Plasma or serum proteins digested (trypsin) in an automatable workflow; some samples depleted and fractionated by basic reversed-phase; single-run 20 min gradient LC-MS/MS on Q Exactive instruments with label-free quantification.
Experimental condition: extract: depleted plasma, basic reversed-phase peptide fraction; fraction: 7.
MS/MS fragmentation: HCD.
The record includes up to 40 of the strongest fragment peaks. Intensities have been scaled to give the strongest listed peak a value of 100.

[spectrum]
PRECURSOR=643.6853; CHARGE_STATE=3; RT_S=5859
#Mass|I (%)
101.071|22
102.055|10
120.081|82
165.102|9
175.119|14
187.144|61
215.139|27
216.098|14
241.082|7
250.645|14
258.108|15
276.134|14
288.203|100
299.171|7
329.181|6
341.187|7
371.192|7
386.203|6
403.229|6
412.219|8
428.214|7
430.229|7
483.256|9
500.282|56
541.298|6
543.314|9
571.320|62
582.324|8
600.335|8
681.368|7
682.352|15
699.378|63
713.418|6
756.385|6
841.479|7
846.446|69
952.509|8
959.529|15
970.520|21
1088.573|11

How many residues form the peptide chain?
Peptide length = 17 residues.

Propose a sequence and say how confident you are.
- TLSQLGLQELFQAPDLR - 99%

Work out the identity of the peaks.
ion	m/z
y2	288.20
imm. F	120.08
y7	846.45
y6	699.38
y5	571.32
a2	187.14
y4	500.28
b2	215.14
imm. Q	101.07
b9	970.52
int(QE)	258.11
y8	959.53
y6-NH3	682.35
int(SQ)	216.10
int(FQ)	276.13
y1	175.12
y4++	250.65
y9	1088.57
imm. E	102.06
b5	543.31
y4-NH3	483.26
b6-H2O	582.32
b6	600.34
b4-H2O	412.22
b9-H2O	952.51
int(LQE)	371.19
int(GLQE)	428.21
b4	430.23
y6-H2O	681.37
b8	841.48
y6-H2O++	341.19
int(QLG)	299.17
y3-NH3	386.20
b7	713.42
int(LSQ)	329.18
y3	403.23

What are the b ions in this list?
b2, b4, b5, b6, b7, b8 and b9.

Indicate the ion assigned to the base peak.
mz=288.203; ion=y2; description=the last 2 residues (LR), charge 1+

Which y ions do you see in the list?
y1, y2, y3, y4, y5, y6, y7, y8 and y9.

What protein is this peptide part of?
Alpha-2-antiplasmin (SERPINF2, P08697), residues 350 to 366.